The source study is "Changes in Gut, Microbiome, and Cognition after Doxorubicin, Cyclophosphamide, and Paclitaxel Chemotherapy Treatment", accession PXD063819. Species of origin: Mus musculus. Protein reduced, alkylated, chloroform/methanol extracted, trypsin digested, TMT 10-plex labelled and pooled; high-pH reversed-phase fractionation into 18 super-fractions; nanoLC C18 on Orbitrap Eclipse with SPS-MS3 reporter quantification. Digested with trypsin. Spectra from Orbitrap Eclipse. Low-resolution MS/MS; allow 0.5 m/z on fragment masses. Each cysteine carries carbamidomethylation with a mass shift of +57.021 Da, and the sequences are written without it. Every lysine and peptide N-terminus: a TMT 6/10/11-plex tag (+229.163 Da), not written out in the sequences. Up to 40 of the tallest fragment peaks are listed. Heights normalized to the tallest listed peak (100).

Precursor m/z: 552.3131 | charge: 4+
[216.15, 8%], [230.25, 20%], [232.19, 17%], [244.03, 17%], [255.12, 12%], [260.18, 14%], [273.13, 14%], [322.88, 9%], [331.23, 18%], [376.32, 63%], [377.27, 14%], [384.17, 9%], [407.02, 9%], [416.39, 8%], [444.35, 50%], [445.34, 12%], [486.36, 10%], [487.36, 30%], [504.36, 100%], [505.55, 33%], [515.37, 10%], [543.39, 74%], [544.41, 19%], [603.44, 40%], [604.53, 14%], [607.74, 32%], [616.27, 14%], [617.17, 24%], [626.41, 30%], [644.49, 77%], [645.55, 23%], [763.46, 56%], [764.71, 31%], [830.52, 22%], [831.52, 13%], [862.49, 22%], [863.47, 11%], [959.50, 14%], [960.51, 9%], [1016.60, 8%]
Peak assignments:
376.32,y1
504.36,y2
603.44,y3
763.46,y4
862.49,y5
331.23,b1
444.35,b2
543.39,b3
644.49,b4
322.88,b4(2+)
830.52,b5
959.50,b6
1016.60,b7
616.27,b9(2+)
486.36,y2-H2O
487.36,y2-NH3
626.41,b4-H2O
416.39,a2
515.37,a3
377.27,y1+i
445.34,b2+i
505.55,y2+i
544.41,b3+i
604.53,y3+i
645.55,b4+i
831.52,b5+i
863.47,y5+i
960.51,b6+i
Rank 1: TLVTWEGNTLVCVQK [confident]
Modifications: only the fixed ones
Chemical formula: C93[13C]8H166N22[15N]2O28S
Matched intensity: 80%
Cleavages seen: 13 of 14
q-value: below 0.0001
Source protein: Retinol-binding protein 2 (Rbp2, Q08652)
Position in protein: 85-99
Organism: Mus musculus
Measured neutral mass: 2205.223 Da
Stretches of unproven order: N8-T9